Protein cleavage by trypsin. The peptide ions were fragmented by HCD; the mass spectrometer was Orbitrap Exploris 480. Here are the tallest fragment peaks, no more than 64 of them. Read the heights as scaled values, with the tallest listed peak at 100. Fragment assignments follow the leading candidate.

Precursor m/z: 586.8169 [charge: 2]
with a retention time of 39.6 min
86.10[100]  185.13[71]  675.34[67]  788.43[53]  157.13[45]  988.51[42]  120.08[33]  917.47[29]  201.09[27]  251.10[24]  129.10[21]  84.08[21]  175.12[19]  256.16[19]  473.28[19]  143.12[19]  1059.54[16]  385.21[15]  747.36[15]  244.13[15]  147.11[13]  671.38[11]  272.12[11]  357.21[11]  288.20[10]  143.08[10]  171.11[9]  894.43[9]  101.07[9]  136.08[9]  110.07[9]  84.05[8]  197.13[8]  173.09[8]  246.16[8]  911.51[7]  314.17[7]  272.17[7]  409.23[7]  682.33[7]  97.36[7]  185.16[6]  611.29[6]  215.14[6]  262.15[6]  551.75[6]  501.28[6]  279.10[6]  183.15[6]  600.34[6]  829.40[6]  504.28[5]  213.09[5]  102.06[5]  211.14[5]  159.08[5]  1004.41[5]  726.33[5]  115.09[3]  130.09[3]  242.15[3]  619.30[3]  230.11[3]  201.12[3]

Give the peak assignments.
{"175.12": "y1", "246.16": "y2", "473.28": "y4", "675.34": "y6", "788.43": "y7", "917.47": "y8", "988.51": "y9", "1059.54": "y10", "185.13": "b2", "256.16": "b3", "385.21": "b4", "157.13": "a2", "357.21": "a4", "115.09": "int(AA-CO)", "143.08": "int(AA)", "173.09": "int(AE-CO)", "201.09": "int(AE)", "201.12": "int(IS)", "272.12": "int(AAE)", "314.17": "int(AEI)", "84.05": "immonium E-H2O", "86.10": "immonium L/I", "102.06": "immonium E"}

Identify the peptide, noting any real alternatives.
LAAEISDNLAR (high, 99%)
Apparently also in the isolation window: KPVVFTGAQFASDHPR (3+, m/z 586.31): y2 272.17, y3 409.23, y5 611.29, y6 682.33, y7 829.40